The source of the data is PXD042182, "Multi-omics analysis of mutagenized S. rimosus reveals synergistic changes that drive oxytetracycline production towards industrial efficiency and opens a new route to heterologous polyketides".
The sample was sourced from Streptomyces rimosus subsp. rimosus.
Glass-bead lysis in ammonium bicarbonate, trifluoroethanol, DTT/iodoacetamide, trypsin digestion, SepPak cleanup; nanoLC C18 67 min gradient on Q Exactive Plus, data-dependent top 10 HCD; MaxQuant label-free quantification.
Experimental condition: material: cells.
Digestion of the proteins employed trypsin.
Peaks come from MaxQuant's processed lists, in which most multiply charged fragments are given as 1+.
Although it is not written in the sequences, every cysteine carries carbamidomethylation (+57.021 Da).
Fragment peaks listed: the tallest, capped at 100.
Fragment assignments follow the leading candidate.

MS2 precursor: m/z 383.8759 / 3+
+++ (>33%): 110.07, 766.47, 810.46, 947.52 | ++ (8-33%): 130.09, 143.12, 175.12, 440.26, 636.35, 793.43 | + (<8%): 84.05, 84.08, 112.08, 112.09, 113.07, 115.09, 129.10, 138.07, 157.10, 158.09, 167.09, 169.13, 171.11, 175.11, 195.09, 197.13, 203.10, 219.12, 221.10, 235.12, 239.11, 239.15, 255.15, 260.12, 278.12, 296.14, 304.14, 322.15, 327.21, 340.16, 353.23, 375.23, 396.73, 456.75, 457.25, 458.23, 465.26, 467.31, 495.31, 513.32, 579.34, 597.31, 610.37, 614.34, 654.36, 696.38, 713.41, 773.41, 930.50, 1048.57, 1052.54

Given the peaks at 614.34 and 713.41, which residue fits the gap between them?
With a residue mass of 99.07, valine (V) matches the gap of 99.07.

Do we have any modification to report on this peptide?
No modification to report.

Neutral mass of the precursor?
With 1.00728 as the proton mass, (m/z − 1.00728) × 3 = 1148.606 Da.

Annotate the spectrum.
110.07 imm H; 112.09 imm R-NH3; 158.09 y1-NH3; 169.13 PV-CO internal; 175.11 a2; 175.12 y1; 197.13 PV internal; 203.10 b2; 221.10 TH-H2O internal; 235.12 HP internal; 239.11 TH internal; 322.15 b3-H2O; 340.16 b3; 353.23 PVR internal; 396.73 y7-H2O^2; 458.23 y4; 465.26 y8-H2O^2; 597.31 y5-NH3; 614.34 y5; 636.35 PVRPAD internal; 696.38 y6-NH3; 713.41 y6; 793.43 y7-NH3; 810.46 y7; 930.50 y8-NH3; 947.52 y8; 1048.57 y9

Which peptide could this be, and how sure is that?
TTHPVRPADR - 99%